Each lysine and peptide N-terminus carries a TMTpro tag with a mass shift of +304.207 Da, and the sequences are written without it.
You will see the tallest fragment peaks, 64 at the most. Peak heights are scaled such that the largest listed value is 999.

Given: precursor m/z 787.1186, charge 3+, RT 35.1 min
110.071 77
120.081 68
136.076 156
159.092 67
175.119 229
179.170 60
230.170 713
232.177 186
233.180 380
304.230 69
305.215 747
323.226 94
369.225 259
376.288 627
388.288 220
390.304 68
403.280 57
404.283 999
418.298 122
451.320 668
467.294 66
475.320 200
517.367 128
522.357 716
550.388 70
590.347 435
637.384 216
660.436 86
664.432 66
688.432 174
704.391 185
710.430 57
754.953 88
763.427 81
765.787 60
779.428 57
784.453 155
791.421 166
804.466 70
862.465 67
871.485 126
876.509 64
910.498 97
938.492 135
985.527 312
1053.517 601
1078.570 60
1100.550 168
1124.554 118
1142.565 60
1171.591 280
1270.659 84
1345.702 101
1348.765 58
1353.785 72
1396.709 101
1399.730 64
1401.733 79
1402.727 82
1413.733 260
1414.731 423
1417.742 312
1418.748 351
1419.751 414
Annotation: y1 451.320, y2 550.388, y3 664.432, y7 1142.565, b1 404.283, b2 517.367, b4 688.432, b8²⁺ 710.430, y5-CH4SO 876.509, y7-CH4SO 1078.570, y7-H2O 1124.554, y8-NH3²⁺ 779.428, a1 376.288, a4 660.436, p-CH4SO³⁺ 765.787, cleaved tag 305.215
Call: VLGNPKSDEM[Oxidation]NVK
Posterior probability: 99%
Competing matches: none
Modified residues: oxidation on M10; Formula: C84[13C]21H178N20[15N]6O31S; Calculated mass: 2358.3399 Da; Error: -2.5 ppm; Cleavages seen: 8 of 12; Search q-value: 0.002; Protein: Myosin light polypeptide 6 (MYL6, P60660); Location: 51-63; Taxon: Homo sapiens; Neutral mass: 2358.334 Da

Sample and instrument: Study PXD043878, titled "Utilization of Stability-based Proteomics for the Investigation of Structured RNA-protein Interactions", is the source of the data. The biological material was derived from Homo sapiens. Experimental condition: strain: LNCaP; material: nuclear lysate. Protein digestion was performed with trypsin. Fragmentation: HCD; instrument: Orbitrap Exploris 480.